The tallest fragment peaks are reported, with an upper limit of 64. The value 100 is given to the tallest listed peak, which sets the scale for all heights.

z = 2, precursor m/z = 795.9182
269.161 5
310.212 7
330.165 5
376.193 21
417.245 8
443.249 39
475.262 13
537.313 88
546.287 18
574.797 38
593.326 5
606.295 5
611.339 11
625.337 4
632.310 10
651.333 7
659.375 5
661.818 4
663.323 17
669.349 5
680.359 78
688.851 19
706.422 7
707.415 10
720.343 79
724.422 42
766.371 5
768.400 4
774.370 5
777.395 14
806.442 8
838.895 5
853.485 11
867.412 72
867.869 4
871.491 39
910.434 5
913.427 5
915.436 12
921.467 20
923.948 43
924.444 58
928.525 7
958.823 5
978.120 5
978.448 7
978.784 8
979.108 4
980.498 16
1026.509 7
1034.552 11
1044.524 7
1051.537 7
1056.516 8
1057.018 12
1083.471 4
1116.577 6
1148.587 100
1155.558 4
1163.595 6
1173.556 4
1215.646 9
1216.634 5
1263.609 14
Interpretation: LTLDPALFGGMVGGSR
Confidence in the match: 99%
Mods: none | Elemental formula: C70H115N19O21S | Precursor mass error: -1.1 ppm | Matched intensity: 52% | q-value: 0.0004 | Precursor neutral mass: 1589.822 Da | Order not fixed by the main ion series: L1-T2, G13-R16
Peaks accounted for: 310.212 is b3-H2O | 330.165 is int. TLD | 376.193 is y4 | 443.249 is b4 | 475.262 is y5 | 574.797 is y12²⁺ | 593.326 is b6-H2O | 606.295 is y6 | 611.339 is b6 | 632.310 is y13²⁺ | 663.323 is y7 | 688.851 is y14²⁺ | 720.343 is y8 | 724.422 is b7 | 853.485 is b8-H2O | 867.412 is y9 | 871.491 is b8 | 980.498 is y10 | 1051.537 is y11 | 1116.577 is b11 | 1148.587 is y12 | 1215.646 is b12 | 1263.609 is y13

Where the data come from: Proteolysis: trypsin. Run on LTQ Orbitrap Velos, fragmented with CID.